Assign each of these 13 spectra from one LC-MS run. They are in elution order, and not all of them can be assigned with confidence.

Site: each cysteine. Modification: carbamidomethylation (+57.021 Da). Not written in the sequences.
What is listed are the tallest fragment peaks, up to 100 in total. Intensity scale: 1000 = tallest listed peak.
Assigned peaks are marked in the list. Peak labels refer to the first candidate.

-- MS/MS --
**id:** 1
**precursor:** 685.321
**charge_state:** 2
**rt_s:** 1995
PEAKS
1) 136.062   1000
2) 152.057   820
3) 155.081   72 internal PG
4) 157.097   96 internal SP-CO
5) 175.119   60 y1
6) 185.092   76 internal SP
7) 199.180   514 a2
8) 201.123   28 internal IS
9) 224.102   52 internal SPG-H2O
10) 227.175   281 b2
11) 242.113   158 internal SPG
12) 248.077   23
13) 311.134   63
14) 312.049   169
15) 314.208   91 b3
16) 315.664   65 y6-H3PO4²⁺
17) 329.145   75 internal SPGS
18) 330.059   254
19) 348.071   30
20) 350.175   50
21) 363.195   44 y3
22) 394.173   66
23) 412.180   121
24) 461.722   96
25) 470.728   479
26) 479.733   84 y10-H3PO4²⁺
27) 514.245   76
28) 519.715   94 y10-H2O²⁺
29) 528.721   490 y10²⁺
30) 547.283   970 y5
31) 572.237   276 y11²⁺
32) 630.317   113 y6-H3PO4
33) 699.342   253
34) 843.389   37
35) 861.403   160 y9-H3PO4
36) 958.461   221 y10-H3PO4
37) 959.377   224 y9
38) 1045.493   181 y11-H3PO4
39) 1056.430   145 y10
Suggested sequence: IISPGSST[+79.9663]PSSTR - 0.95
Backbone bonds with an ion: 6 of 12; Order not shown by the fragments: G5-T8, P9-S10, S11-T12

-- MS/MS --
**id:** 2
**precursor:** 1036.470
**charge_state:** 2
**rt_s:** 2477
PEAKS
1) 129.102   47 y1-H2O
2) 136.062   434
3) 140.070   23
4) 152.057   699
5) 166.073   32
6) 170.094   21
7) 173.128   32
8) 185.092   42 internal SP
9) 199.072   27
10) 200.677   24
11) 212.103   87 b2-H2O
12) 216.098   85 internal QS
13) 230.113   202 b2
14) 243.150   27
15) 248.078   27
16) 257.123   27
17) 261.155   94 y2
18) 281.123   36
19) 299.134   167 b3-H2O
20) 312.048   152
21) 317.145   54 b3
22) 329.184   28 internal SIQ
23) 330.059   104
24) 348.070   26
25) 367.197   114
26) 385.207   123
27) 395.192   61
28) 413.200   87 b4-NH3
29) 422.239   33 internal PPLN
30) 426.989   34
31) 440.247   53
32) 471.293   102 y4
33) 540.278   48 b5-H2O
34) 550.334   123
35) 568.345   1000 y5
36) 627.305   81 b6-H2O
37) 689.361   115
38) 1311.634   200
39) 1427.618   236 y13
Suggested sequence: QTSIQSPSSYGNSS[+79.9663]PPLNK - 0.60; or QTSIQSPSSYGNS[+79.9663]SPPLNK - 0.10; or QTSIQSPSS[+79.9663]YGNSSPPLNK - 0.10

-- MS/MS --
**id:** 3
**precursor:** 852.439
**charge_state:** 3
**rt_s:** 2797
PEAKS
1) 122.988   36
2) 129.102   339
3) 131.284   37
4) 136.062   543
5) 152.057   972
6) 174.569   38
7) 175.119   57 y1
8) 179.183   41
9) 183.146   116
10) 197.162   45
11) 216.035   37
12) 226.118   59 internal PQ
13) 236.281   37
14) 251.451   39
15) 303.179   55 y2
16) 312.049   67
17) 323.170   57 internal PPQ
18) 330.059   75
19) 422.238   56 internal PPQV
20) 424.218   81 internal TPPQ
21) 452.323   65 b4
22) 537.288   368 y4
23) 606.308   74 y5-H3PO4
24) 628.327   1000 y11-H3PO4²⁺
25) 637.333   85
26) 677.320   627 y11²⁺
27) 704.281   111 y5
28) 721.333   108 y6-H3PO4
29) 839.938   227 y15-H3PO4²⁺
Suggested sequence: KIPIPETPPQTPPQVLDS[+79.9663]PHQR - 0.90
Backbone bonds with an ion: 6 of 21; Order not shown by the fragments: K1-I4, P5-T11, P12-D17, P19-H20

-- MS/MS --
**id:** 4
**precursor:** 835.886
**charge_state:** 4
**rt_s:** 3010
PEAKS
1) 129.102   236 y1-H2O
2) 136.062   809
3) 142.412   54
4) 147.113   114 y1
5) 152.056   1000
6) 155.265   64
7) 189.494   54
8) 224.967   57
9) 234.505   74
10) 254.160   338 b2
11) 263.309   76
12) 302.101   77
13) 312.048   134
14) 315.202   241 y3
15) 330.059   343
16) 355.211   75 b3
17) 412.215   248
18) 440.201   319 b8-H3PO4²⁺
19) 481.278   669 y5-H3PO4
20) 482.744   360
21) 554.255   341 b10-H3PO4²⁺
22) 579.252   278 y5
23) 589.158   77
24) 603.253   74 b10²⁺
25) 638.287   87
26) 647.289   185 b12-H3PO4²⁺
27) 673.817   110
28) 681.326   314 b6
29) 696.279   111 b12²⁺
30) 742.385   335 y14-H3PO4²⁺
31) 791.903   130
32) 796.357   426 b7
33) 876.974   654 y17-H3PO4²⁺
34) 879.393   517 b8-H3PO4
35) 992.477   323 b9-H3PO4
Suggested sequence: RPTPNDDT[+79.9663]LDEGVGLVHSNIATEHIPS[+79.9663]PAK - 0.90
Backbone bonds with an ion: 9 of 29; Order not shown by the fragments: R1-P2, P4-D6, T8-D10, E11-G12, V13-I25, P26-S27, P28-A29

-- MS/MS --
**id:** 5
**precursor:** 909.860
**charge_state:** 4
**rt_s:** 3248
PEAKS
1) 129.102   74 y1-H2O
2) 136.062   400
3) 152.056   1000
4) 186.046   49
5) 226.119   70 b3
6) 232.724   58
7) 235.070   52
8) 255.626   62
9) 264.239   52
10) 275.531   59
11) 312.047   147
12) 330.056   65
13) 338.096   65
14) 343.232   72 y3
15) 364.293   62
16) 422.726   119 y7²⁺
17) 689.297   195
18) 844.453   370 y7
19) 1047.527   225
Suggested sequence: GAPSQDDESGGIEDS[+79.9663]PDRGACST[+79.9663]PDMPQFEPVK - 0.20; or GAPSQDDESGGIEDSPDRGACS[+79.9663]T[+79.9663]PDMPQFEPVK - 0.05; or GAPSQDDESGGIEDS[+79.9663]PDRGACS[+79.9663]TPDMPQFEPVK - 0.05; or GAPS[+79.9663]QDDESGGIEDSPDRGACST[+79.9663]PDMPQFEPVK - 0.05

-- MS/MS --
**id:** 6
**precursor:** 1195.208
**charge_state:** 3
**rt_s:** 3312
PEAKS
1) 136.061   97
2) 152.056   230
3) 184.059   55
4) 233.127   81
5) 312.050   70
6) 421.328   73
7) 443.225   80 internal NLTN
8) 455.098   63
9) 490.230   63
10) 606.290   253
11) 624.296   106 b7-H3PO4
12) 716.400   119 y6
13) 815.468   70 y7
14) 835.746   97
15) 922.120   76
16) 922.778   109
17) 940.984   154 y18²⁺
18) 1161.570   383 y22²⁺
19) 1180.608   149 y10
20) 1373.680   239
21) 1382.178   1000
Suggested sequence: AEASS[+79.9663]PVPYLS[+79.9663]PETNPASSTSAVNHNVNLTNVR - 0.35; or AEAS[+79.9663]SPVPYLS[+79.9663]PETNPASSTSAVNHNVNLTNVR - 0.10; or AEASS[+79.9663]PVPY[+79.9663]LSPETNPASSTSAVNHNVNLTNVR - 0.05

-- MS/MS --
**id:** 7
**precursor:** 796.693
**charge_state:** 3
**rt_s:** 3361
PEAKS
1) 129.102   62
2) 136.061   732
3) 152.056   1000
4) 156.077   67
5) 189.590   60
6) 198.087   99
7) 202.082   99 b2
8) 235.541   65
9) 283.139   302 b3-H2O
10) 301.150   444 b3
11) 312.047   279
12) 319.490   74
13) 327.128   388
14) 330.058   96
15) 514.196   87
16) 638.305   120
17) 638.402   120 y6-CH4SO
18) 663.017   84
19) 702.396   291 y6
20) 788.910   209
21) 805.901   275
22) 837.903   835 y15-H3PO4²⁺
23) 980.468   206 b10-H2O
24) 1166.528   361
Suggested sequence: NSVLSDPGLDS[+79.9663]PRTS[+79.9663]PVIM[+15.9949]AR - 0.40; or NSVLSDPGLDSPRT[+79.9663]S[+79.9663]PVIM[+15.9949]AR - 0.15; or NSVLSDPGLDS[+79.9663]PRT[+79.9663]SPVIM[+15.9949]AR - 0.05

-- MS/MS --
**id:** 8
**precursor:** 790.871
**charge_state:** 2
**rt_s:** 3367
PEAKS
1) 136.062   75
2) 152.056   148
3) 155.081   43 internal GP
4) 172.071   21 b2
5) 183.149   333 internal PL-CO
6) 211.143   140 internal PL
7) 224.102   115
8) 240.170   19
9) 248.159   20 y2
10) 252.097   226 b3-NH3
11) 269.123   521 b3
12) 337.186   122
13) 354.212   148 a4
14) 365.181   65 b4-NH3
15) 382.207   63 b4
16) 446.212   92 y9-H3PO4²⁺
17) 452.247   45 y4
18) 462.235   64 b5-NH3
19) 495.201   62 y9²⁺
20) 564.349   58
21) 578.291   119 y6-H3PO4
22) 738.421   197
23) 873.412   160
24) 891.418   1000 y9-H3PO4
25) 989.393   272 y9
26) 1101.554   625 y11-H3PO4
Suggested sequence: NGPLPIPSEGS[+79.9663]GFTK - 0.70; or NGPLPIPS[+79.9663]EGSGFTK - 0.25

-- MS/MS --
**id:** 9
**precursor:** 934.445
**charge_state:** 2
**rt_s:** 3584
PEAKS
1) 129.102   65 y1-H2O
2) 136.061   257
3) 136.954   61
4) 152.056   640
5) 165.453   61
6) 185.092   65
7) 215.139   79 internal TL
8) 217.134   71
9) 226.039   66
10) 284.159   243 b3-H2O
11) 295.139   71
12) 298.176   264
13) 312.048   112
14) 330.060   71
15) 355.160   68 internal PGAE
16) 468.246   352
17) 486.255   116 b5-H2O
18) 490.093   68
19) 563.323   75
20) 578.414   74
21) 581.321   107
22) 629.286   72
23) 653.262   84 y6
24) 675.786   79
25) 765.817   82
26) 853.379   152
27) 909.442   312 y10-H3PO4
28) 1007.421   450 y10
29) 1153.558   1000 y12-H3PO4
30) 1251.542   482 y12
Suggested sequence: STLTTLPFPGAEANS[+79.9663]PGK - 0.60

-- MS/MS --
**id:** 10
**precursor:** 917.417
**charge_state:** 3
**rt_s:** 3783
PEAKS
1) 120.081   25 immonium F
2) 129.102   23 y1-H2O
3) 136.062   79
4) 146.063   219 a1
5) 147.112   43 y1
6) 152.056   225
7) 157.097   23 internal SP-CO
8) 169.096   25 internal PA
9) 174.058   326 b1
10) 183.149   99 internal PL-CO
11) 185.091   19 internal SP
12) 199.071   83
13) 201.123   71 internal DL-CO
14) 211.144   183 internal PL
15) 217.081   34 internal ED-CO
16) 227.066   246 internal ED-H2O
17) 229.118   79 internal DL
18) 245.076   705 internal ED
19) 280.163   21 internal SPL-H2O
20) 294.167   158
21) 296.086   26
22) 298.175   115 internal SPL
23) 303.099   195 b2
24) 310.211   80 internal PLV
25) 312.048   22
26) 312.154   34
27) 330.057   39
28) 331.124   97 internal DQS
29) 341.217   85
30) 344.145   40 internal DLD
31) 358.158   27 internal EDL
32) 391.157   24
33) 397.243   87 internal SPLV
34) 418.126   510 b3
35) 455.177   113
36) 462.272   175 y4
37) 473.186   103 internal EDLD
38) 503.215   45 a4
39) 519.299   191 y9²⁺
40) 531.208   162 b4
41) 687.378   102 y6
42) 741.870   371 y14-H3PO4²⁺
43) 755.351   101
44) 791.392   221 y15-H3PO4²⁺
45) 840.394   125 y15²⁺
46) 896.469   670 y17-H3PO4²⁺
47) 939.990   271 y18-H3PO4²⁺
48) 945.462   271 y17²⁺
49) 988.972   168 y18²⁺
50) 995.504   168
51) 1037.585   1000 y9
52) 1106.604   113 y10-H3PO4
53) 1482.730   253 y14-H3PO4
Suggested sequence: [+42.0106]-MEDLDQSPLVSSSDS[+79.9663]PPRPQPAFK - 0.80; or [+42.0106]-MEDLDQSPLVSS[+79.9663]SDSPPRPQPAFK - 0.05; or [+42.0106]-MEDLDQSPLVSSS[+79.9663]DSPPRPQPAFK - 0.05; or [+42.0106]-MEDLDQSPLVS[+79.9663]SSDSPPRPQPAFK - 0.05

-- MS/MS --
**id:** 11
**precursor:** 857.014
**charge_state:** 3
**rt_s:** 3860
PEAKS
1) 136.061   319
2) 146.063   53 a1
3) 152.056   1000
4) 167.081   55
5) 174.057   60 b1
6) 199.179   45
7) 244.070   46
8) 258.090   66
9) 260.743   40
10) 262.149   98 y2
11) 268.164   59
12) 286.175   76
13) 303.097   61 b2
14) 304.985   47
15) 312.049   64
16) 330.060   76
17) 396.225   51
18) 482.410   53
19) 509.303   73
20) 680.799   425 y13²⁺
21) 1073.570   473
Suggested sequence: [+42.0106]-METDES[+79.9663]PSPLPCGPAGEAVMESR - 0.30; or [+42.0106]-METDESPS[+79.9663]PLPCGPAGEAVMESR - 0.25

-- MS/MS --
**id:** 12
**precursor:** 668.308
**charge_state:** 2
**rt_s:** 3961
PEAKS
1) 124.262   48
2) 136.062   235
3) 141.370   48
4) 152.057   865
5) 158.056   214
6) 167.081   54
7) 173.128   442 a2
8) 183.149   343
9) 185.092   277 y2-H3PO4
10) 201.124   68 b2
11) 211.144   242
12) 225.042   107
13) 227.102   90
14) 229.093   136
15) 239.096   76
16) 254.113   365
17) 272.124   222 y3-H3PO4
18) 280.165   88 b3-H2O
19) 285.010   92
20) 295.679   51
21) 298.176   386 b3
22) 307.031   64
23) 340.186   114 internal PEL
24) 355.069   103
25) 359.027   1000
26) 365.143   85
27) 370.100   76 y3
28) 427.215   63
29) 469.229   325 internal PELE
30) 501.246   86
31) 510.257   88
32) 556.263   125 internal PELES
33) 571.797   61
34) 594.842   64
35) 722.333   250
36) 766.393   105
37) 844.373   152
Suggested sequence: SLPLSPELESS[+79.9663]P - 0.75; or SLPLSPELES[+79.9663]SP - 0.10

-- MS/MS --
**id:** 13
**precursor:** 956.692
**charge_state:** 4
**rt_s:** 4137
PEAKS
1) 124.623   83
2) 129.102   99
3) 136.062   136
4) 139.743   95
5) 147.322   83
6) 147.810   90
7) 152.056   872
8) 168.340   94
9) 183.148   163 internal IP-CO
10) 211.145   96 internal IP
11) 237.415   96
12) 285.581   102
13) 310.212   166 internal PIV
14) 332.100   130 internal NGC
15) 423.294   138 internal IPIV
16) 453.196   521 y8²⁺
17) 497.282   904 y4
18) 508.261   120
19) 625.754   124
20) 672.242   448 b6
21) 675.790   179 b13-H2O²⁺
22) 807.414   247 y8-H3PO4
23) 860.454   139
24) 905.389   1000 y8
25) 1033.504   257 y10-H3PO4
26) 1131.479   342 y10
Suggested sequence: EHASSCPPSITNSMVDIPIVLINGCPEPGSS[+79.9663]PPQR - 0.50; or EHASSCPPSITNSMVDIPIVLINGCPEPGS[+79.9663]SPPQR - 0.10

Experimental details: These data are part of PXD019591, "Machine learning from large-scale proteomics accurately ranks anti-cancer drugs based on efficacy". Source species: Homo sapiens. The sample: material: cancer cell line. Proteolysis was carried out with trypsin. MS/MS acquired on Q Exactive Plus.